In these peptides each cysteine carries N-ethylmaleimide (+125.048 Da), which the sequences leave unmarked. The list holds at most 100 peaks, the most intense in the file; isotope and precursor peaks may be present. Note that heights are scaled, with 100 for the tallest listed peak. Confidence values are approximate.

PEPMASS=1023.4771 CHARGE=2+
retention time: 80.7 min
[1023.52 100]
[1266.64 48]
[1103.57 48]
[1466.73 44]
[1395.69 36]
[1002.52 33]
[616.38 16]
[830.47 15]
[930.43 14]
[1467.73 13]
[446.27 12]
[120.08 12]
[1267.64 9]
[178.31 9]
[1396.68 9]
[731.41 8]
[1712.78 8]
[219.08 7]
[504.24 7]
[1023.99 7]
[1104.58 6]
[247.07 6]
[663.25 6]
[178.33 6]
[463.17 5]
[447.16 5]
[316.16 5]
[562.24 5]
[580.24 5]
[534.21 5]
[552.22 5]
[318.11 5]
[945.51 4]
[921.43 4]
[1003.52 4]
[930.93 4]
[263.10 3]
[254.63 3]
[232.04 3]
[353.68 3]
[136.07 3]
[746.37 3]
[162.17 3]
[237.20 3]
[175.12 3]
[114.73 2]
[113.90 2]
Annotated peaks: 120.08 immonium F | 136.07 immonium Y | 175.12 y1 | 219.08 int DM-CO | 247.07 int DM | 263.10 int FD | 316.16 b3-H2O | 318.11 int DMA | 446.27 y4 | 562.24 b5-H2O | 580.24 b5 | 616.38 y6 | 731.41 y7 | 830.47 y8 | 921.43 y17-H2O++ | 930.43 y17++ | 930.93 y17++ isotope | 945.51 y9 | 1002.52 y10 | 1103.57 y11 | 1104.58 y11 isotope | 1266.64 y12 | 1267.64 y12 isotope | 1395.69 y13 | 1396.68 y13 isotope | 1466.73 y14 | 1467.73 y14 isotope | 1712.78 y16
Matches:
#1 VSFDMAEYTGDVDGLGTLR (0.99)
Mods: none
Molecular formula: C88H136N22O32S
Backbone bonds with an ion: 13 of 18

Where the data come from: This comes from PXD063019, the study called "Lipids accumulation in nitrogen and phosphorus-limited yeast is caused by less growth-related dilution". Species listed for the study: Yarrowia lipolytica and Rhodotorula toruloides. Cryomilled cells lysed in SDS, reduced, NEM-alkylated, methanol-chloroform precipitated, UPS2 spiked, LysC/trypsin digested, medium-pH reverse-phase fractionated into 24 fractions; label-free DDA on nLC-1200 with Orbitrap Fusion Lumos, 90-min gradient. Experimental condition: strain: IFO0880; material: cells; method: label-free data-dependent acquisition, Orbitrap Fusion Lumos. Cleavage enzyme: trypsin. Note that fragmentation was by HCD.